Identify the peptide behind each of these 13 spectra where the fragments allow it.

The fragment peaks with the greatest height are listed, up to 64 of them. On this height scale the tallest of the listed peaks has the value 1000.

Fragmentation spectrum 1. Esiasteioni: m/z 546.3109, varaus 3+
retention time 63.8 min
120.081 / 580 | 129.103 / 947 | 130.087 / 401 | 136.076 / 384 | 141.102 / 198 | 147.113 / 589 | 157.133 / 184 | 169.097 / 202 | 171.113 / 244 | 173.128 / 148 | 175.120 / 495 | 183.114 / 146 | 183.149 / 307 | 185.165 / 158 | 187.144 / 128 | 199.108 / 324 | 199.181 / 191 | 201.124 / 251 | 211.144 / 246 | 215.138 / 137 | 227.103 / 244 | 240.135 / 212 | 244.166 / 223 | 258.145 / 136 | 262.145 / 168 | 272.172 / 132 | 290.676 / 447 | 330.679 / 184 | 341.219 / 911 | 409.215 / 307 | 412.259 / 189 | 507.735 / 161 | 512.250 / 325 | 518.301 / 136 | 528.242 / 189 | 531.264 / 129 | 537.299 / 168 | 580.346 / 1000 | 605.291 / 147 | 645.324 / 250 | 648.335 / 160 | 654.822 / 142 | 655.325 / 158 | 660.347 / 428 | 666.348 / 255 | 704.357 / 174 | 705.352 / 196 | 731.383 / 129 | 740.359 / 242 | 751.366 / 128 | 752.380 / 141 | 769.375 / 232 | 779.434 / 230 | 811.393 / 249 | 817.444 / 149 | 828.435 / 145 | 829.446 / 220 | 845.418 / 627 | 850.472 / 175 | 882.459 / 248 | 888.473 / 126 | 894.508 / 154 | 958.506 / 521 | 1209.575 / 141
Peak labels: none made
Hits: none found
Observed mass: 1635.911 Da

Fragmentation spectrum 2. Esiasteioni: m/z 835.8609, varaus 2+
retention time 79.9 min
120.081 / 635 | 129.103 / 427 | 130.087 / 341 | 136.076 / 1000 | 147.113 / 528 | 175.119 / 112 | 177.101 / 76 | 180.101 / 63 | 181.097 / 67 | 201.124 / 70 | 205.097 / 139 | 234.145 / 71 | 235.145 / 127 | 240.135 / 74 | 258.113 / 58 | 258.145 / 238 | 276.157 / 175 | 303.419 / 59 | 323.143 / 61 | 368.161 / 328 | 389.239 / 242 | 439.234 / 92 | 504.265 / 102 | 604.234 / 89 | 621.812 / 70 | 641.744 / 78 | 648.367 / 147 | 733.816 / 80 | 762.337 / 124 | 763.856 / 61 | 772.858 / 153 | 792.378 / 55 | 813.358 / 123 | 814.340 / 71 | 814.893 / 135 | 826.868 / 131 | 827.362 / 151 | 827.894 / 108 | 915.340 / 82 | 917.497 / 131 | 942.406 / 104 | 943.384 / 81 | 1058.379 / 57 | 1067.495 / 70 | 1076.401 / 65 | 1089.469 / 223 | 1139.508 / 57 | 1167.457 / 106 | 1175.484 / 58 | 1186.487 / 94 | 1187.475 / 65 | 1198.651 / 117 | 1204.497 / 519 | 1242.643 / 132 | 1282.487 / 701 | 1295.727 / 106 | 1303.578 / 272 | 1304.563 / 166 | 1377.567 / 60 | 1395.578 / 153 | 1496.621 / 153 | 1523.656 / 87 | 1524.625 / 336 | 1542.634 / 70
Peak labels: 147.11 [y1] | 276.16 [y2] | 389.24 [y3] | 504.27 [y4] | 813.36 [y7] | 942.41 [y8] | 1089.47 [y9] | 1204.50 [y10] | 1303.58 [y11] | 733.82 [y12^2] | 1523.66 [y13] | 762.34 [y13^2] | 205.10 [b2] | 368.16 [b3] | 1167.46 [b10] | 1282.49 [b11] | 1395.58 [b12] | 1524.63 [b13] | 129.10 [y1-18] | 130.09 [y1-17] | 258.15 [y2-18] | 1186.49 [y10-18] | 1187.48 [y10-17] | 1377.57 [b12-18] | 177.10 [a2] | 1496.62 [a13] | 826.87 [p-18^2] | 827.36 [p-17^2] | 120.08 [F immonium] | 136.08 [Y immonium]
Hits:
  FGYVDFESAEDLEK + a sodium ion in place of a proton (+21.982 Da) (site open) (very likely, 90%)
Protein's organism: Homo sapiens | Observed mass: 1669.707 Da

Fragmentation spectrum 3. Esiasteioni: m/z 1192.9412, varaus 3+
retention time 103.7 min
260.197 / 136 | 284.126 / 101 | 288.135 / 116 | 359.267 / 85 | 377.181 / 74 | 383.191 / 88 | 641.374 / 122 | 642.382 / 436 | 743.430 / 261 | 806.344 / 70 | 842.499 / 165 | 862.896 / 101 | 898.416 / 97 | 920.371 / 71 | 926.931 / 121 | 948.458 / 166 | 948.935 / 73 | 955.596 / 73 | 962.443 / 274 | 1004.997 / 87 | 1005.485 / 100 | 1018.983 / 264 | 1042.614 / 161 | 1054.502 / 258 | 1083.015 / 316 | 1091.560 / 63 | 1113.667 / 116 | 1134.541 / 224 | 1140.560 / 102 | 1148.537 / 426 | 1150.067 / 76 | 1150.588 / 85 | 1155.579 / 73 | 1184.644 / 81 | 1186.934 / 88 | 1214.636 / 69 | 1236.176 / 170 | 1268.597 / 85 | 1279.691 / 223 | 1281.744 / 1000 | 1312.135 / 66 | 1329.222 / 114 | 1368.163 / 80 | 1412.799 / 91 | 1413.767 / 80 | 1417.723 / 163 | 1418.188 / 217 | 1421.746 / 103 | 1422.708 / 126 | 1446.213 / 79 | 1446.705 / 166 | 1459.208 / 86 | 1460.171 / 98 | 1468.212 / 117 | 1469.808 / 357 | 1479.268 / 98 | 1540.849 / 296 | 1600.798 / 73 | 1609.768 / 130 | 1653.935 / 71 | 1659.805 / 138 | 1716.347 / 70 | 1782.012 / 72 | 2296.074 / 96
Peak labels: none made
Hits: no confident match
Observed mass: 3575.802 Da

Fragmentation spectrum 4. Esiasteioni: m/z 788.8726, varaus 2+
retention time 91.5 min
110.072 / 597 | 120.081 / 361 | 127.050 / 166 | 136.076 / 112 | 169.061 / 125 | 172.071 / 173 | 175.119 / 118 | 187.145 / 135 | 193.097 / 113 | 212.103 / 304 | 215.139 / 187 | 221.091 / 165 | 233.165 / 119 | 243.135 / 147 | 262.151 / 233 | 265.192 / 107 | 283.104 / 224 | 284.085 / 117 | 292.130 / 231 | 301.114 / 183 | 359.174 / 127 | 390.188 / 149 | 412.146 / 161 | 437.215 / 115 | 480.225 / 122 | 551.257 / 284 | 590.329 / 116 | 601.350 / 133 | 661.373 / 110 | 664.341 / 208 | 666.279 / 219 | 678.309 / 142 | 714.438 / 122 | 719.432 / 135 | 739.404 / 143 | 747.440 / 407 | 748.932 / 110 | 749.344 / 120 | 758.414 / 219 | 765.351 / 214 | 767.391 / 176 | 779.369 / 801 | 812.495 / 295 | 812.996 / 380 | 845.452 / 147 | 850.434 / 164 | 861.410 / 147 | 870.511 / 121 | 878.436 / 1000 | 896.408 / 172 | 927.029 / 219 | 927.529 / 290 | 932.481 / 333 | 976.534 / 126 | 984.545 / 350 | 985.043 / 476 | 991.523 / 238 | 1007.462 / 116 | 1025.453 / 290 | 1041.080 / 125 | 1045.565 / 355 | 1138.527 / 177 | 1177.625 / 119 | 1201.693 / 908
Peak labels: 678.31 [y6] | 749.34 [y7] | 896.41 [y8] | 1025.45 [y9] | 1138.53 [y10] | 221.09 [b2] | 292.13 [b3] | 1007.46 [y9-18] | 193.10 [a2] | 120.08 [F immonium] | 136.08 [Y immonium]
Hits:
  GYAFIEFASFED(-h2o)AK (long shot, 20%)
  GYAFIEFAS(-h2o)FEDAK (long shot, 10%)
  GYAFIEFASFE(-h2o)DAK (long shot, 10%)
Observed mass: 1575.731 Da

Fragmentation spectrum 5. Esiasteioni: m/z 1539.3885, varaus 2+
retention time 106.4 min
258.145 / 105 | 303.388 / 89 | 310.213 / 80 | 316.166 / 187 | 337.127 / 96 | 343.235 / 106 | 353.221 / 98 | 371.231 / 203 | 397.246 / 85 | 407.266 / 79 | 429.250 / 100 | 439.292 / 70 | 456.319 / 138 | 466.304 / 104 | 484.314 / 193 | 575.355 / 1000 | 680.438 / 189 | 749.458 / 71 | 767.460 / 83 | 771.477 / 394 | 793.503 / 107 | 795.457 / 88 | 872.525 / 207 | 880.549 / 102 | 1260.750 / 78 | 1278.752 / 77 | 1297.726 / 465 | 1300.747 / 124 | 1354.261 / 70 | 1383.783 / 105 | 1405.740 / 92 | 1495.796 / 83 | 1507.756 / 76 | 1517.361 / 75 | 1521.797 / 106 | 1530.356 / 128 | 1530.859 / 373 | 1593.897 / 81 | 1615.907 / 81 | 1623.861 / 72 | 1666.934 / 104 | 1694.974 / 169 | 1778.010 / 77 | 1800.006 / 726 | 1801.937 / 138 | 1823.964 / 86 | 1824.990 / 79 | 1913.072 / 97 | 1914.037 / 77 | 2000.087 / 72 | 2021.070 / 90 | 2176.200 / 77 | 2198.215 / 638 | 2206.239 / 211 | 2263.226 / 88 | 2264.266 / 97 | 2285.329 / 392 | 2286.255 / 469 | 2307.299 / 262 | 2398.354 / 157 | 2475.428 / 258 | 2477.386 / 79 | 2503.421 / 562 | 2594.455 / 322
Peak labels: none made
Hits: unknown
Observed mass: 3076.762 Da

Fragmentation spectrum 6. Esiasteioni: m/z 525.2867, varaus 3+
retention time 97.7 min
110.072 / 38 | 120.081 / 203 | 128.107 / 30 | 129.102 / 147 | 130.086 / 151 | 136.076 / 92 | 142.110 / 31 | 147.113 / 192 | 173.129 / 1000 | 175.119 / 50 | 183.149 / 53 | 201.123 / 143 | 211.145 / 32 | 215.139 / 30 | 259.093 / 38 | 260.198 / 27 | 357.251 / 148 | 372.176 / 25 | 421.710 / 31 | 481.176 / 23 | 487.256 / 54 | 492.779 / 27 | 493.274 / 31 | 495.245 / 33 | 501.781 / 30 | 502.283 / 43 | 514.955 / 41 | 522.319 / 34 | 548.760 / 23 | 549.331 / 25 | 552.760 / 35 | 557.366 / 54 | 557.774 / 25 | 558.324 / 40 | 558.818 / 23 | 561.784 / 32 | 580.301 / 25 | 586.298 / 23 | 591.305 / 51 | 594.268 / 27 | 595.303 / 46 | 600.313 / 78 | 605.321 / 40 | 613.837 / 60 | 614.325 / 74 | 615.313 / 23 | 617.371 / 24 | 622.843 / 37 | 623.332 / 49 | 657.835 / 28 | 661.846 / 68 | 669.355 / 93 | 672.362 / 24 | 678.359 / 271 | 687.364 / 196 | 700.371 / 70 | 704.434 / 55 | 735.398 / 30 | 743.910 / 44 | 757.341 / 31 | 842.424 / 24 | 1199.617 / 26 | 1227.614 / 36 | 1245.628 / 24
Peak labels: 147.11 [y1] | 260.20 [y2] | 357.25 [y3] | 557.37 [y5] | 704.43 [y6] | 622.84 [y10^2] | 687.36 [y11^2] | 743.91 [y12^2] | 201.12 [b2] | 594.27 [b5] | 757.34 [b6] | 129.10 [y1-18] | 130.09 [y1-17] | 613.84 [y10-18^2] | 614.33 [y10-17^2] | 678.36 [y11-18^2] | 735.40 [y12-17^2] | 1199.62 [b10-18] | 173.13 [a2] | 183.15 [int. LP-28] | 211.15 [int. LP] | 120.08 [F immonium] | 136.08 [Y immonium]
Hits:
  SLEEIYLFSLPIK + a sodium ion in place of a proton (+21.982 Da) (site open) (very likely, 90%)
Protein's organism: Homo sapiens | Observed mass: 1572.838 Da

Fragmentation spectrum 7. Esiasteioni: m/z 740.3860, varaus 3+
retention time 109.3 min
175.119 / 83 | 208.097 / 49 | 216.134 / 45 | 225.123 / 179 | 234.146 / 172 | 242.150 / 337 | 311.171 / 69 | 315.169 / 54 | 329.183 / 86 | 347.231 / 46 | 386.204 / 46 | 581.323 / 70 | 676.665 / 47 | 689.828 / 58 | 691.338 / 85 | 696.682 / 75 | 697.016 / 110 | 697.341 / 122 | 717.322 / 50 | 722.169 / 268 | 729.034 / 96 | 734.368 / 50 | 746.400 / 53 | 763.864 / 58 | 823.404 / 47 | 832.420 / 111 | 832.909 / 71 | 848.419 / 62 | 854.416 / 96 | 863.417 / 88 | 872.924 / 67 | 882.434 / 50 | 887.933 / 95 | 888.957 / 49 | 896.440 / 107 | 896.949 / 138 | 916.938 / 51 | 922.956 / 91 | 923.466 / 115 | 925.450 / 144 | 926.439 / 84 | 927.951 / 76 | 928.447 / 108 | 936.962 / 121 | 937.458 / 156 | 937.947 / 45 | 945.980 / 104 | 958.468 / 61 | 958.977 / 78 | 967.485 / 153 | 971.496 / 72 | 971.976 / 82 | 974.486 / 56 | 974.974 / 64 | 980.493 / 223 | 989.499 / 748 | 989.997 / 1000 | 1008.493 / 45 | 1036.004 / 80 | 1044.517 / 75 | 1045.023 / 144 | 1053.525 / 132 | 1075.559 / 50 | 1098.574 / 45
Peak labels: 234.15 [y2] | 347.23 [y3] | 581.32 [y5] | 1098.57 [y9] | 689.83 [y11^2] | 832.42 [y14^2] | 896.44 [y15^2] | 945.98 [y16^2] | 989.50 [y17^2] | 1053.53 [y18^2] | 242.15 [b2] | 329.18 [b3] | 1008.49 [b9] | 216.13 [y2-18] | 823.40 [y14-18^2] | 887.93 [y15-17^2] | 936.96 [y16-18^2] | 937.46 [y16-17^2] | 980.49 [y17-18^2] | 1044.52 [y18-18^2] | 1045.02 [y18-17^2] | 225.12 [b2-17] | 311.17 [b3-18] | 734.37 [p-18^3] | 315.17 [int. QSV] | 386.20 [int. SVQA] | 896.95 [y15^2 iso1] | 990.00 [y17^2 iso1]
Hits:
  LQSVQALTEIQEFISFISK with a potassium ion in place of a proton (+37.956 Da); the site is not settled (very likely, 90%)
Protein's organism: Homo sapiens | Observed mass: 2218.136 Da

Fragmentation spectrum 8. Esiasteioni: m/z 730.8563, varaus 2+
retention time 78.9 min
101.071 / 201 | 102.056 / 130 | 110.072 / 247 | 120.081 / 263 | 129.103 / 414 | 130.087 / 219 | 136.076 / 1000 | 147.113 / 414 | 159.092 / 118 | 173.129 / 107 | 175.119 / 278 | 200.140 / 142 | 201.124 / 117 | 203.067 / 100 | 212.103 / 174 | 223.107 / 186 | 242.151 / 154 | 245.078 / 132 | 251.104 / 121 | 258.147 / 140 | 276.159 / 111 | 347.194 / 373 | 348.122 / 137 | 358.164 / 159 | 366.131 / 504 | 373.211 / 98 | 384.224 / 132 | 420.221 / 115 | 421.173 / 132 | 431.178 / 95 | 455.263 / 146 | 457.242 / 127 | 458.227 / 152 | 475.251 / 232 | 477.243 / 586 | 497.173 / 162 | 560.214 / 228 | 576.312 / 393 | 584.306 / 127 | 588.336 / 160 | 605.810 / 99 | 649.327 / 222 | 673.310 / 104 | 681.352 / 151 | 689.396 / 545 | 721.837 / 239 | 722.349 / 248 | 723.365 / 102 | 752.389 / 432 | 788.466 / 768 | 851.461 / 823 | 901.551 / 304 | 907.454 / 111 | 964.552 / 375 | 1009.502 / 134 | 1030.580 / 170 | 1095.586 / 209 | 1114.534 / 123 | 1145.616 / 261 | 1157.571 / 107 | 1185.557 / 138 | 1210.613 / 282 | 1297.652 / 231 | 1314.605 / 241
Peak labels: none made
Hits: unidentified
Observed mass: 1459.698 Da

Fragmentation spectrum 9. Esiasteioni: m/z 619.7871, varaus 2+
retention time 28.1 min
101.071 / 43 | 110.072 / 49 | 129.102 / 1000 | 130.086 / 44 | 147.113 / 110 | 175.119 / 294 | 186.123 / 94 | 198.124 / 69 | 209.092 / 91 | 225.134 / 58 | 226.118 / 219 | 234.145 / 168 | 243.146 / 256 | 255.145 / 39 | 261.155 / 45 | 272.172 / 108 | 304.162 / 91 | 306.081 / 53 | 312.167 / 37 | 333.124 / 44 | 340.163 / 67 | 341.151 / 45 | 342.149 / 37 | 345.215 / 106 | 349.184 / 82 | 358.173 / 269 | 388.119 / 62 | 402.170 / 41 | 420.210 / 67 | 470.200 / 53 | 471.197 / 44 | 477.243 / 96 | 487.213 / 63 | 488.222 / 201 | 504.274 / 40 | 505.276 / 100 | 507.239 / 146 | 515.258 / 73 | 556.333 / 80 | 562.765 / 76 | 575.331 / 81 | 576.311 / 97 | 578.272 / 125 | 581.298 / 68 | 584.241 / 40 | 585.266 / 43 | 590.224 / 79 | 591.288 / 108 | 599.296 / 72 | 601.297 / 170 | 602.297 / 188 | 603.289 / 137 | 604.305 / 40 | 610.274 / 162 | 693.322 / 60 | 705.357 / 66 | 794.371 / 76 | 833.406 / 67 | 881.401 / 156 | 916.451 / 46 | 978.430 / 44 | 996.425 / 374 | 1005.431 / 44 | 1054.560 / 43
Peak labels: 147.11 [y1] | 234.15 [y2] | 420.21 [y4] | 507.24 [y5] | 693.32 [y6] | 794.37 [y7] | 881.40 [y8] | 996.43 [y9] | 562.77 [y10^2] | 243.15 [b3] | 358.17 [b4] | 1005.43 [b10] | 129.10 [y1-18] | 130.09 [y1-17] | 225.13 [b3-18] | 226.12 [b3-17] | 340.16 [b4-18]
Hits:
  GGKN(deam)STWSGESK (near certain, 99%)
Precursor error: +1.7 ppm | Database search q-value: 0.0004 | Protein's organism: Homo sapiens | Observed mass: 1237.560 Da

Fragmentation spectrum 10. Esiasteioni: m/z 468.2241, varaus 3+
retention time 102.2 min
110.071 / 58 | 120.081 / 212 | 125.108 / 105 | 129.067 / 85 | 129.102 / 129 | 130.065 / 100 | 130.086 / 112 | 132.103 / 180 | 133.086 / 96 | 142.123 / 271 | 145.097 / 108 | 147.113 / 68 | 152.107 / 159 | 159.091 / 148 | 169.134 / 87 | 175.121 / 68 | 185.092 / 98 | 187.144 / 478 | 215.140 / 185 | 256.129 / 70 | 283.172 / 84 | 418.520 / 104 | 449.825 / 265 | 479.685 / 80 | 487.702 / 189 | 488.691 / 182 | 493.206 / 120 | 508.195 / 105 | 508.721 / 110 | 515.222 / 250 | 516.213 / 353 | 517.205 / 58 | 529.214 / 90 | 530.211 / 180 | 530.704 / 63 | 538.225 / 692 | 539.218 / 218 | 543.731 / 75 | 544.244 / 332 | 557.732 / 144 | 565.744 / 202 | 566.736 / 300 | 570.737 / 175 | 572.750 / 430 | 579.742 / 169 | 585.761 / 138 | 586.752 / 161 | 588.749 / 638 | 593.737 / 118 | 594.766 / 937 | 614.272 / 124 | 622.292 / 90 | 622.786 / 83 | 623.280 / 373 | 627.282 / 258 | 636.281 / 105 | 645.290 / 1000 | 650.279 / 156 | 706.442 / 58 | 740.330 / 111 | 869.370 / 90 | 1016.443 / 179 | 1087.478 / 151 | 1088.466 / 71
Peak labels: 132.10 [y1] | 740.33 [y6] | 869.37 [y7] | 1016.44 [y8] | 1087.48 [y9] | 215.14 [b2] | 187.14 [a2] | 120.08 [F immonium] | 159.09 [W immonium]
Hits:
  LTTAFEEVWGVI and a calcium ion in place of two protons (+37.947 Da), position not fixed by the fragments (toss-up, 40%)
Observed mass: 1401.650 Da

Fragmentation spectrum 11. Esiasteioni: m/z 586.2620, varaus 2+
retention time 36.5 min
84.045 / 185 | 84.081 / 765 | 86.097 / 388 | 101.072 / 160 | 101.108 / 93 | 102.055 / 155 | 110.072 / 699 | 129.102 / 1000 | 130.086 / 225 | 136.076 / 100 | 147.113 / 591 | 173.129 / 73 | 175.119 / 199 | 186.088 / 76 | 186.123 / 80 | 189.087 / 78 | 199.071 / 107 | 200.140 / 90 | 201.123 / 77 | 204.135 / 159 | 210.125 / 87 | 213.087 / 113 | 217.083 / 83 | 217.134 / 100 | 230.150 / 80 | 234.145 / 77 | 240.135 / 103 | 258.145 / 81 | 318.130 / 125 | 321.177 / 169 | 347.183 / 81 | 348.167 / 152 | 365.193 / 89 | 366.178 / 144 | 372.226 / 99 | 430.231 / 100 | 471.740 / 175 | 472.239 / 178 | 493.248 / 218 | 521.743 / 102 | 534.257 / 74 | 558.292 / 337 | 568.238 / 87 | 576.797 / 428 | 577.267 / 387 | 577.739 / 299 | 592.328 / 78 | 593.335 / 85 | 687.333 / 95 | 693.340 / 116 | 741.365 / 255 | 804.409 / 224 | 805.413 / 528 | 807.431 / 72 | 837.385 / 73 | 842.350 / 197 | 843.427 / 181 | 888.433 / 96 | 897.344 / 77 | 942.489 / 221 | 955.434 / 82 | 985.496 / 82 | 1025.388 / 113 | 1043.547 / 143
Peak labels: 147.11 [y1] | 842.35 [y7] | 955.43 [y8] | 217.08 [b2] | 897.34 [b8] | 129.10 [y1-18] | 130.09 [y1-17] | 258.15 [y2-17] | 199.07 [b2-18] | 102.06 [a1] | 189.09 [a2] | 577.74 [p-17^2] | 84.05 [E-18 immonium] | 84.08 [K-17 immonium] | 86.10 [L/I immonium] | 101.07 [Q immonium] | 101.11 [K immonium]
Hits:
  ESLSEEEAQK plus a sodium ion in place of a proton (+21.982 Da), site not determined (very likely, 90%)
Protein's organism: Homo sapiens | Observed mass: 1170.509 Da

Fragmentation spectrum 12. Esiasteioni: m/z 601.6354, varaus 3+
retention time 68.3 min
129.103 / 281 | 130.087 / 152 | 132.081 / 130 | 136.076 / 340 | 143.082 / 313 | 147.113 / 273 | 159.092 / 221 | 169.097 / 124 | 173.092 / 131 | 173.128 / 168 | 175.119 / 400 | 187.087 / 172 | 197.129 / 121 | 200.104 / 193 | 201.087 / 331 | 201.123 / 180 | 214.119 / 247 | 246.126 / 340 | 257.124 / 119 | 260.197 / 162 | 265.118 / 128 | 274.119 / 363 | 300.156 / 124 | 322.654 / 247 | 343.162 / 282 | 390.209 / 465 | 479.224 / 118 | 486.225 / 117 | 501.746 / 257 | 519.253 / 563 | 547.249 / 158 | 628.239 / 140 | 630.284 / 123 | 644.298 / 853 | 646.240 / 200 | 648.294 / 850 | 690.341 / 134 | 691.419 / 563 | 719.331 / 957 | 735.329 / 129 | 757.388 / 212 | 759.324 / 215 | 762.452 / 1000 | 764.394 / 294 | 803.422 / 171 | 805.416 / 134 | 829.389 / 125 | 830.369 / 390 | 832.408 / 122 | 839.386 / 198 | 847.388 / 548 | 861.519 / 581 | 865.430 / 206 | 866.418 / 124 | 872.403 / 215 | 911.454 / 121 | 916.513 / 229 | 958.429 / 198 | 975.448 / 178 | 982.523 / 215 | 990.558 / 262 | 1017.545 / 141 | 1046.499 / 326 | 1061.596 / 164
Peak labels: 175.12 [y1] | 547.25 [y4] | 644.30 [y5] | 322.65 [y5^2] | 757.39 [y6] | 872.40 [y7] | 764.39 [y13^2] | 832.41 [b7] | 1046.50 [b9] | 265.12 [y4-18^2]
Hits:
  (cam)-M(ox)AFRPGVVDLPEENR (toss-up, 55%)
Observed mass: 1801.884 Da

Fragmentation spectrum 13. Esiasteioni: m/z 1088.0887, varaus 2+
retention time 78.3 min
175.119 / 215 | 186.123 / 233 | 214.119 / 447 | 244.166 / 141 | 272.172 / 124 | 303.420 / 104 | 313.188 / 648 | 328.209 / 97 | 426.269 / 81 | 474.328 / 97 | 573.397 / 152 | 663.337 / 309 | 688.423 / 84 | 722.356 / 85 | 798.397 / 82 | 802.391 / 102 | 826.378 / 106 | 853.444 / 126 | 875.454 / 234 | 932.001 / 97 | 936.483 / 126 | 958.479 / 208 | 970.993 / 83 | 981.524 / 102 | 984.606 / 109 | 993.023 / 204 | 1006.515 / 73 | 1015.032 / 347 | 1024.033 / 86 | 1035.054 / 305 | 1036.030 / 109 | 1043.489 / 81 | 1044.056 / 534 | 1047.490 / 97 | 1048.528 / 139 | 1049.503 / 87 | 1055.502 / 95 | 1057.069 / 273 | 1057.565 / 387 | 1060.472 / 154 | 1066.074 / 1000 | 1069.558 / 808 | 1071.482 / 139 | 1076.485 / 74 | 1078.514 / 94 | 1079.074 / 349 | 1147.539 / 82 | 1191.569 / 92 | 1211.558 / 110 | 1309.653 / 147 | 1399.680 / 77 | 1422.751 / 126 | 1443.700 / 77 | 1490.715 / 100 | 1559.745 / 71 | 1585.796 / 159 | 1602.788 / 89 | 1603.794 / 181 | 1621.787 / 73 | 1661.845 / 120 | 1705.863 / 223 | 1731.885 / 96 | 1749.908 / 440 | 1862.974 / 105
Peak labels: 474.33 [y4] | 573.40 [y5] | 688.42 [y6] | 984.61 [y9] | 1422.75 [y13] | 1749.91 [y16] | 875.45 [y16^2] | 1862.97 [y17] | 932.00 [y17^2] | 981.52 [y18^2] | 214.12 [b2] | 313.19 [b3] | 426.27 [b4] | 1191.57 [b11] | 1602.79 [b15] | 958.48 [b18^2] | 1015.03 [b19^2] | 1731.89 [y16-18] | 1006.52 [b19-17^2] | 186.12 [a2] | 1079.07 [p-18^2]
Hits:
  NVVLPTETEVAPAKDVTLLK with a potassium ion in place of a proton (+37.956 Da); the site is not settled (very likely, 90%)
Protein's organism: Homo sapiens | Observed mass: 2174.163 Da

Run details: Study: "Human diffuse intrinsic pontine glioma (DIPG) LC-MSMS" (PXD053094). The biological material was derived from Homo sapiens. Recorded for this sample: material: anti-Flag immunoprecipitate from whole-cell lysate; extract: Flag affinity pull-down, SDS-PAGE gel bands. Protease for the digest: trypsin. How were the spectra acquired? On Q Exactive HF, using HCD.